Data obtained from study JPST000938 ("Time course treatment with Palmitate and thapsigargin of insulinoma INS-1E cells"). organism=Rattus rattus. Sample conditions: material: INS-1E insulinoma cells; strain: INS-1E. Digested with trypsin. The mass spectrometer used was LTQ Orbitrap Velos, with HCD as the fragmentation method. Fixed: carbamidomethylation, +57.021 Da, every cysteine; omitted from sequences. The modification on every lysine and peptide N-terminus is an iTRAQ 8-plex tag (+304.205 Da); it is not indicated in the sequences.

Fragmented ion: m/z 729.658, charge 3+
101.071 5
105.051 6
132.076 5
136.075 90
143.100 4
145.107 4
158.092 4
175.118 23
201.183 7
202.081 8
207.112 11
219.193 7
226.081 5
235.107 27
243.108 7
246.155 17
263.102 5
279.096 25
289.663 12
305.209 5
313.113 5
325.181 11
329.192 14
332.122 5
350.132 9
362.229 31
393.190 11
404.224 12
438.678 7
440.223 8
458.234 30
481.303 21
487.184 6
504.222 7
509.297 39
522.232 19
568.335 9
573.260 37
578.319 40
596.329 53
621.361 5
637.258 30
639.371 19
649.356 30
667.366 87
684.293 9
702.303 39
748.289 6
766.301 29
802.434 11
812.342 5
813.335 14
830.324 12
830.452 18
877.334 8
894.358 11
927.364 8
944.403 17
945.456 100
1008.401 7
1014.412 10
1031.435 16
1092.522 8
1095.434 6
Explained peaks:
Q immonium 101.071
Y immonium 136.075
y1-17 158.092
y1 175.118
int. SN 202.081
int. FS-28 207.112
int. FS 235.107
int. NQ 243.108
y2 246.155
int. DF 263.102
int. YD 279.096
intact tag 305.209
y3-64 329.192
int. AYD 350.132
b1 362.229
y3 393.190
y7-18^2+ 438.678
y4-64 458.234
a2 481.303
int. NQED 487.184
y4-18 504.222
b2 509.297
y4 522.232
a3 568.335
y5-64 573.260
b3-18 578.319
b3 596.329
y5 637.258
a4 639.371
b4-18 649.356
b4 667.366
y6-64 702.303
y6-18 748.289
y6 766.301
y7-17 877.334
y7 894.358
y8-64 944.403
b6 945.456
y8 1008.401
y9-64 1031.435
b7 1092.522
y9 1095.434
Peptide call: GFSAYDFSNQEDEM[+15.9949]AR, probability 99%
PTMs: oxidation on M14
Molecular formula: C86[13C]7H135N24[15N]O34S
Monoisotopic mass: 2185.9529 Da
Bonds covered: 14 of 15
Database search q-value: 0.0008
Observed mass: 2185.952 Da
Stretches of unproven order: Y5-D6